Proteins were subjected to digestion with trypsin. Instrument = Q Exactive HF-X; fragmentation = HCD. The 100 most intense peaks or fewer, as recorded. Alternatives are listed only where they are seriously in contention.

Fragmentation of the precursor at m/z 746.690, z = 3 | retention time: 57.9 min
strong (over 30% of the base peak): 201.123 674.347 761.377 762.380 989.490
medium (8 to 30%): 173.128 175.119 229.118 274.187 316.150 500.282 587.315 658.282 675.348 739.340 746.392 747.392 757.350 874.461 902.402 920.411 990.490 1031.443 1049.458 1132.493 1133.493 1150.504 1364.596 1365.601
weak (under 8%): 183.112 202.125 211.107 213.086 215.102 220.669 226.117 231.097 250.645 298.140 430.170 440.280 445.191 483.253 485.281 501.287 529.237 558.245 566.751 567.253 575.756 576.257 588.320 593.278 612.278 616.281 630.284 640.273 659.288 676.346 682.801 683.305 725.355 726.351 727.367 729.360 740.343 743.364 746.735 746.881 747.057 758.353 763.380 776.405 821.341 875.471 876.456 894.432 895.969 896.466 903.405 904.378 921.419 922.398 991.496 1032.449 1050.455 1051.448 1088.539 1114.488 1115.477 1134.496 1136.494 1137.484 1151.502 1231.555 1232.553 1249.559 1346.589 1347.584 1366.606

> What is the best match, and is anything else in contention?
EVYEHVYETVDISSSPEVR (0.99)

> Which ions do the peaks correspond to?
y1 175.119
y2 274.187
y4 500.282
y4^2 250.645
y5 587.315
y6 674.347
y7 761.377
y8 874.461
y9 989.490
b2 229.118
b5 658.282
b6 757.350
b7 920.411
b8 1049.458
b9 1150.504
b9^2 575.756
b11 1364.596
b11^2 682.801
b12^2 739.340
y4-17 483.253
y7-18 743.364
b2-18 211.107
b5-18 640.273
b7-18 902.402
b8-18 1031.443
b9-18 1132.493
b9-18^2 566.751
b10-18 1231.555
b10-18^2 616.281
b11-18 1346.589
a2 201.123
a5 630.284
a6 729.360
int. ET-18 213.086
int. VD 215.102
int. ET 231.097
int. TVD-18 298.140
int. TVD 316.150
int. YEH 430.170
int. ETVD 445.191
int. VYEH 529.237
a2 iso1 202.125
y4 iso1 501.287
b9-18^2 iso1 567.253
b9^2 iso1 576.257
y5 iso1 588.320
b5 iso1 659.288
y6 iso1 675.348
y6 iso2 676.346
b11^2 iso1 683.305
b6 iso1 758.353
y7 iso1 762.380
y7 iso2 763.380
y8 iso1 875.471
b7-18 iso1 903.405
b7 iso1 921.419
y9 iso1 990.490
y9 iso2 991.496
b8-18 iso1 1032.449
b8 iso1 1050.455
b9-18 iso1 1133.493
b9-18 iso2 1134.496
b9 iso1 1151.502
b10-18 iso1 1232.553
b11-18 iso1 1347.584
b11 iso1 1365.601
b11 iso2 1366.606

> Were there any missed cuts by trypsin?
Count: 0.

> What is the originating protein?
Protein lin-7 homolog C (LIN7C, Q9NUP9), residues 52 to 70.